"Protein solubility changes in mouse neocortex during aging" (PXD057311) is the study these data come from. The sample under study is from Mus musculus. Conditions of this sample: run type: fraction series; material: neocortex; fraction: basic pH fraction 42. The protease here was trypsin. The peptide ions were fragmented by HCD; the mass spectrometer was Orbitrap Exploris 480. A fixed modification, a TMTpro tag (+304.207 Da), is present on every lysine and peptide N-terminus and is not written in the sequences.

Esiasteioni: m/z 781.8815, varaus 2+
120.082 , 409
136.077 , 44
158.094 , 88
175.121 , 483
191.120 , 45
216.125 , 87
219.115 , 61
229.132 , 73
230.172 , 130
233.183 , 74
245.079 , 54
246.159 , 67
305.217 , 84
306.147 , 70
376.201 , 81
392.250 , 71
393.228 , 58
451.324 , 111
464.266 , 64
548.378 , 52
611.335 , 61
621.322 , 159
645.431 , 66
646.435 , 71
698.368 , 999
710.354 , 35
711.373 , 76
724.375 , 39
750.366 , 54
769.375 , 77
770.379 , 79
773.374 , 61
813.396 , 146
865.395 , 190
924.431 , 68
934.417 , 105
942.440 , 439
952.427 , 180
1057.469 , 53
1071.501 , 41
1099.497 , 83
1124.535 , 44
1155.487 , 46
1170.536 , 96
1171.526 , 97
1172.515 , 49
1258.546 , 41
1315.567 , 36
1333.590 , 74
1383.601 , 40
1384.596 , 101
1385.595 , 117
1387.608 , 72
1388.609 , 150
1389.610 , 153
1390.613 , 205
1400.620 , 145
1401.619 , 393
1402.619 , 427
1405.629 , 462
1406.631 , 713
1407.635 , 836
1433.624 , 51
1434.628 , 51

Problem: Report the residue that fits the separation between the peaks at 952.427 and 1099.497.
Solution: Here the gap is 147.070, a match for phenylalanine (F) with its residue mass of 147.068.

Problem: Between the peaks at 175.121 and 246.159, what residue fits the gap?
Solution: A gap of 71.038 fits alanine (A), residue mass 71.037.

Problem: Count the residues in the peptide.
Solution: 11 residues in total.

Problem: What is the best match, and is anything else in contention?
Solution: SNDEDSFAFAR (0.99)

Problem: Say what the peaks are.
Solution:
120.082 → immonium F
158.094 → y1-NH3+
175.121 → y1+
191.120 → internal FA-CO
219.115 → internal FA
229.132 → y2-NH3+
245.079 → internal DE
246.159 → y2+
305.217 → intact tag
306.147 → internal SFA
376.201 → y3-NH3+
392.250 → b1+
393.228 → y3+
464.266 → y4+
611.335 → y5+
621.322 → b3+
698.368 → y6+
750.366 → b4+
773.374 → precursor-NH3++
813.396 → y7+
865.395 → b5+
924.431 → y8-H2O+
934.417 → b6-H2O+
942.440 → y8+
952.427 → b6+
1057.469 → y9+
1071.501 → a7+
1099.497 → b7+
1170.536 → b8+